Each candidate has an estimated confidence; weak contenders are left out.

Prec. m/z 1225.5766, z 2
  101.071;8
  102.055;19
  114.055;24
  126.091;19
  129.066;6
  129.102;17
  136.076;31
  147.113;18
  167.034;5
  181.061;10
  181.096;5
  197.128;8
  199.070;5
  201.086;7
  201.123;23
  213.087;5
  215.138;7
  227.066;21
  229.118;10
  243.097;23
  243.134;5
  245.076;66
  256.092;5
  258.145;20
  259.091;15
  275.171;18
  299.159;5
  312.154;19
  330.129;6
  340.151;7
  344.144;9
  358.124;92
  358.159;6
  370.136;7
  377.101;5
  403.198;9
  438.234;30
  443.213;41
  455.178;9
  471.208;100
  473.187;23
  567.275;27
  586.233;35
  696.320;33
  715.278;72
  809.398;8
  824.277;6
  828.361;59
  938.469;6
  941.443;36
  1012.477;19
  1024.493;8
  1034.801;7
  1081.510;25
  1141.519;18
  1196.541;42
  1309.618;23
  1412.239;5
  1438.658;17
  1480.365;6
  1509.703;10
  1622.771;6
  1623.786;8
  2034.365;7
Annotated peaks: {"101.071": "imm(Q)", "102.055": "imm(E)", "114.055": "b1", "129.102": "y1-H2O", "136.076": "imm(Y)", "147.113": "y1", "201.086": "int AE", "201.123": "int DI-CO", "215.138": "int EI-CO", "227.066": "int ED-H2O", "229.118": "int DI", "243.097": "b2", "243.134": "int EI", "245.076": "int ED", "258.145": "y2-NH3", "259.091": "int EE", "275.171": "y2", "330.129": "a3", "340.151": "int EDI-H2O", "344.144": "int DID", "358.124": "b3", "358.159": "int EDI", "438.234": "y3", "443.213": "a4", "471.208": "b4", "473.187": "int EDID", "567.275": "y4", "586.233": "b5", "696.320": "y5", "715.278": "b6", "809.398": "y6", "828.361": "b7", "941.443": "b8", "1012.477": "b9", "1024.493": "y8", "1081.510": "y9", "1141.519": "b10", "1196.541": "y10", "1309.618": "y11", "1438.658": "y12", "1509.703": "y13", "1622.771": "y14", "1623.786": "y14 M+1"}
Candidate: (ac)-AEDIDEILAEIDGSQIEEYQK
Confidence: 0.99
Other candidates: n/a
Modifications: acetylation on the N-terminus; Calculated mass: 2449.1384 Da; Cleavages seen: 19 of 20; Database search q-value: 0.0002; Protein: BMA-PAT-10, isoform c (Bma-pat-10, A0A1I9G673); Protein's organism: Brugia malayi; Order not shown by the fragments: S14-Q15

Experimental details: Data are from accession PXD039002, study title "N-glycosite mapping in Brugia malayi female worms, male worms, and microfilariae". The specimen is from Brugia malayi. enzyme=trypsin. Spectra were acquired by HCD fragmentation; the instrument was Q Exactive.